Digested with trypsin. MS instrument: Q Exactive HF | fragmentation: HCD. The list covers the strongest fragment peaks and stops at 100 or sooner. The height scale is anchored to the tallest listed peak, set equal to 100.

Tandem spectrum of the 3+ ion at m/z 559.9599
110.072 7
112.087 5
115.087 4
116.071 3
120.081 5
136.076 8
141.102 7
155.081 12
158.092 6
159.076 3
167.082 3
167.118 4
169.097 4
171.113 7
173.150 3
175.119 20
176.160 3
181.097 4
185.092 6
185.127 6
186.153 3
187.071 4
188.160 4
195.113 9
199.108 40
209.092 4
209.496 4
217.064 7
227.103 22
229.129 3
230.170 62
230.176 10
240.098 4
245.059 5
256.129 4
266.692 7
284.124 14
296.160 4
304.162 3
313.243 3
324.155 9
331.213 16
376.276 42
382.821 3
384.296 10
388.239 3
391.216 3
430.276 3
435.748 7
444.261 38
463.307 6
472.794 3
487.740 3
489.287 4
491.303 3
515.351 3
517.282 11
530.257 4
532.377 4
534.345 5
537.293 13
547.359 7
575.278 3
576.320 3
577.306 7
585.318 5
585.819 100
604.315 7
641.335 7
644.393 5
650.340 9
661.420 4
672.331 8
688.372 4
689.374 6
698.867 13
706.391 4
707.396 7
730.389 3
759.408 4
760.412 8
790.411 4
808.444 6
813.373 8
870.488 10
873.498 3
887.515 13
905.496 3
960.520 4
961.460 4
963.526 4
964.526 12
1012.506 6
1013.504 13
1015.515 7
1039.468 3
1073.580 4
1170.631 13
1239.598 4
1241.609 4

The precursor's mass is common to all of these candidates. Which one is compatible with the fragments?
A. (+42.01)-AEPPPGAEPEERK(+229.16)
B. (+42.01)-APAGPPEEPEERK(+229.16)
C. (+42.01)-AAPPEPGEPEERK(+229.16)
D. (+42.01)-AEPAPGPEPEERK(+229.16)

(+42.01)-AAPPEPGEPEERK(+229.16), labeled C.

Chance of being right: 99%
Labelled peaks: 585.819 y8(2+), 230.170 cleaved tag, 376.276 y1, 444.261 y5(2+), 331.213 y3(2+), 284.124 int(EPG), 537.293 y7(2+), 698.867 y10(2+), 1170.631 y8, 887.515 y5, 870.488 y5-17, 324.155 int(PPE), 650.340 y9(2+), 435.748 y5-17(2+), 641.335 y9-18(2+), 577.306 y8-17(2+), 266.692 y2(2+), 185.092 b2, 644.393 y3-17, 112.087 imm. R-17, 1073.580 y7, 661.420 y3, 532.377 y2, 515.351 y2-17, 167.082 b2-18